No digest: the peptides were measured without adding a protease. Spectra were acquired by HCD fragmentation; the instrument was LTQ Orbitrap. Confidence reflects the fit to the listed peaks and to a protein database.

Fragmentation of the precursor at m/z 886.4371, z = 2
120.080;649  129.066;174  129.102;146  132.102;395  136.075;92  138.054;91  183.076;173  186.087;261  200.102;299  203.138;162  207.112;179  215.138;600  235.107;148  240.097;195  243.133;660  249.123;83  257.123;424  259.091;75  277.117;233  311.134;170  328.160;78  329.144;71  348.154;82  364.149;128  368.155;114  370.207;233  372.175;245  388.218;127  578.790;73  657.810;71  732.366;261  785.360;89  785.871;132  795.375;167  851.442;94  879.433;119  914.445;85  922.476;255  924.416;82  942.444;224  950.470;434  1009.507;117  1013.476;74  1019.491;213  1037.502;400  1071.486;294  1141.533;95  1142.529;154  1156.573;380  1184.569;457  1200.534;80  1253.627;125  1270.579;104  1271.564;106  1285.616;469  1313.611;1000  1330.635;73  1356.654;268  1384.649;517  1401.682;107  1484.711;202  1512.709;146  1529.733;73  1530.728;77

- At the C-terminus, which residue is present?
  Residue: leucine or isoleucine (L/I).

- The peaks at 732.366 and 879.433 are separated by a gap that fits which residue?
  The match is phenylalanine (F): gap 147.067, residue mass 147.068.

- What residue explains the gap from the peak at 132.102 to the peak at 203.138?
  Observed 71.036, residue mass 71.037, matched to alanine (A).

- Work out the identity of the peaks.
  132.10 y1 +L | 203.14 y2 +A | 388.22 y4 +QG | 1253.63 y12 | 1529.73 y14 +EF | 243.13 b2 +LE | 372.18 b3 +E | 732.37 b6 +FGR | 879.43 b7 +F | 950.47 b8 +A | 1037.50 b9 +S | 1184.57 b10 +F | 1313.61 b11 +E | 1384.65 b12 +A | 1512.71 b13 +Q | 785.36 b14^2+ +G | 370.21 y4-H2O | 1019.49 b9-H2O | 215.14 a2 | 851.44 a7 | 922.48 a8 | 1009.51 a9 | 1156.57 a10 | 1285.62 a11 | 1356.65 a12 | 1484.71 a13 | 129.07 internal GA | 186.09 internal QG | 200.10 internal AQ | 207.11 internal SF-CO | 235.11 internal SF | 249.12 internal EF-CO | 257.12 internal AQG | 259.09 internal EE | 277.12 internal EF | 311.13 internal EAQ-H2O | 328.16 internal AQGA | 329.14 internal EAQ | 348.15 internal FEA | 364.15 internal SFE | 120.08 imm(F) | 1530.73 y14 13C

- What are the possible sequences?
  LEEFGRFASFEAQGAL
Certainty: very strong, 99%

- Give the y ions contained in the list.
  y1, y2, y4, y12 and y14.

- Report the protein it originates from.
  HLA class II histocompatibility antigen, DR alpha chain (HLA-DRA, P01903), residues 70 to 85.

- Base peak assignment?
  At m/z 1313.611 the ion is b11, which denotes the first 11 residues (LEEFGRFASFE), charge 1+.